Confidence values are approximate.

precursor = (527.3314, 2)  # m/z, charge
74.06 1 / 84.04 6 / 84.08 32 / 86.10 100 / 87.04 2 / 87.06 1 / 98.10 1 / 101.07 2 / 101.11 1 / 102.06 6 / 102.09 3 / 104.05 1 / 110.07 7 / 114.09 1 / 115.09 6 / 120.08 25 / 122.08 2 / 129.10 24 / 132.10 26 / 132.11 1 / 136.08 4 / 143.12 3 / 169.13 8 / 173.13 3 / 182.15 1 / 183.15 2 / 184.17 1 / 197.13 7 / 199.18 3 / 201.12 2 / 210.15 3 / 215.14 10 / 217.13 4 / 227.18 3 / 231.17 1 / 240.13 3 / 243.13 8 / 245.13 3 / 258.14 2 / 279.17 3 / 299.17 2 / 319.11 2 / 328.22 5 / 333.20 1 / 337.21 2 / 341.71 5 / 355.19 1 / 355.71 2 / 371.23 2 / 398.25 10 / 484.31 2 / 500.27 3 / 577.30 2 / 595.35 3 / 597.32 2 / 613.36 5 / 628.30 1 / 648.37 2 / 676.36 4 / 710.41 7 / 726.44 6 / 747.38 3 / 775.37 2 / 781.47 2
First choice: LEEKLLPVL
Est. probability: 98%
PTMs: none; Monoisotopic mass: 1052.6481 Da; Precursor error: +0.1 ppm; Intensity explained: 61%; Protein: Metaxin-1 (MTX1, Q13505); Position in protein: 249-257; Species: Homo sapiens
Annotation: 84.04 (immonium E-18), 84.08 (immonium K-17), 86.10 (immonium L/I), 101.11 (immonium K), 102.06 (immonium E), 114.09 (y1-18), 132.10 (y1), 169.13 (int PV-28), 197.13 (int PV), 199.18 (int LL-28), 215.14 (a2), 227.18 (int LL), 231.17 (y2), 240.13 (int EK-18), 243.13 (b2), 258.14 (int EK), 328.22 (y3), 371.23 (int EKL), 484.31 (int EKLL), 500.27 (b4), 595.35 (b5-18), 613.36 (b5), 726.44 (b6)

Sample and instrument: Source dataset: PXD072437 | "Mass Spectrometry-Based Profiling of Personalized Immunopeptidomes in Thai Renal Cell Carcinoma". The analysed material came from Homo sapiens. Sample details: material: kidney tumour tissue; clinical group: renal cell carcinoma; extract: HLA class I immunopeptides (W6/32 immunoprecipitation); fraction: 7. No digest: the peptides were measured without adding a protease. The mass spectrometer was Q Exactive HF.